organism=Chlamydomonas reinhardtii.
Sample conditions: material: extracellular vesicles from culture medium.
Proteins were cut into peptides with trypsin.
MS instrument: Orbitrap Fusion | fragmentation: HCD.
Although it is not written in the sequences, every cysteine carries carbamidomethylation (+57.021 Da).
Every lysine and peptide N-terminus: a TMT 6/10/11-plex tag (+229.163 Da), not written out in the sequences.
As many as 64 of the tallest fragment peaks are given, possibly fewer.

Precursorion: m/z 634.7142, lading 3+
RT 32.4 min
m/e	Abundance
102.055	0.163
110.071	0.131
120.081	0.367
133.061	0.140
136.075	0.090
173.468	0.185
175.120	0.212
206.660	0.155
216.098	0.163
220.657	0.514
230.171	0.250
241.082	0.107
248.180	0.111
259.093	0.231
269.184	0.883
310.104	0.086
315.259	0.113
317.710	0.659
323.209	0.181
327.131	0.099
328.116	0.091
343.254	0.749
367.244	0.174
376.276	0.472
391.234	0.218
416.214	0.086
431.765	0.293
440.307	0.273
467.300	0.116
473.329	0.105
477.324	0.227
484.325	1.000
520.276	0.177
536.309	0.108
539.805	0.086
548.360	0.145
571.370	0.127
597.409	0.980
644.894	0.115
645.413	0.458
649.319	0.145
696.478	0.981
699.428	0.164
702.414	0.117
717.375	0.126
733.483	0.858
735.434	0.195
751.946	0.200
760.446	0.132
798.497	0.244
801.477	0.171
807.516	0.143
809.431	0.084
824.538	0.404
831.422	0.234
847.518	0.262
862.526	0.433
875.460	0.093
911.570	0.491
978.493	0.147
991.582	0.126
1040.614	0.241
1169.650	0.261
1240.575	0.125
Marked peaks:
102.055  imm. E
175.120  y1
216.098  int. SQ
230.171  whole tag
241.082  int. EE-H2O
259.093  int. EE
315.259  a1
343.254  b1
391.234  int. PPPV
440.307  b2
467.300  y4-NH3
484.325  y4
520.276  int. PPPVE
597.409  y5
649.319  int. PPPVEE
696.478  y6
733.483  b5
807.516  y7-NH3
824.538  y7
862.526  b6
911.570  y8
1040.614  y9
1169.650  y10
Candidate sequences:
- LPPPVEESQVLPVLR [confident, 99%]
Monoisotopic mass: 1901.1189 Da
Precursor error: +1.0 ppm
Intensity explained: 51%
Species: Chlamydomonas reinhardtii